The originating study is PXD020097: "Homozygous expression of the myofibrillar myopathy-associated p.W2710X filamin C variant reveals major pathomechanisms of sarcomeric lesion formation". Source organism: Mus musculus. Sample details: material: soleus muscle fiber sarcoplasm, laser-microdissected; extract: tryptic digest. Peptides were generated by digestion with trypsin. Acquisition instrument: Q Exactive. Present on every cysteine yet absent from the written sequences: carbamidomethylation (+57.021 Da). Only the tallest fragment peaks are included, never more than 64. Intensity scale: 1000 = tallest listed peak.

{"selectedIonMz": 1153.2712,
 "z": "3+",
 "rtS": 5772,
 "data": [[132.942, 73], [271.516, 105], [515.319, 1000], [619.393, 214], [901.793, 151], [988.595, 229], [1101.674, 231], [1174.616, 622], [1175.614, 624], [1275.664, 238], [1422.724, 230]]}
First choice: IHK(+27.99)LVIANALIEDEGEYVFTPDAYNVPLSAK
Chance of being right: 30%
Could also be: (+27.99)-IHKLVIANALIEDEGEYVFTPDAYNVPLSAK, probability 10%
Too few site-determining ions to place the modification firmly.
Observed mass: 3456.792 Da
Assigned peaks for the first candidate: 515.319 y5 | 1174.616 y11 | 1275.664 y12 | 1422.724 y13 | 619.393 b5 | 988.595 b9 | 1101.674 b10 | 1175.614 y11 13C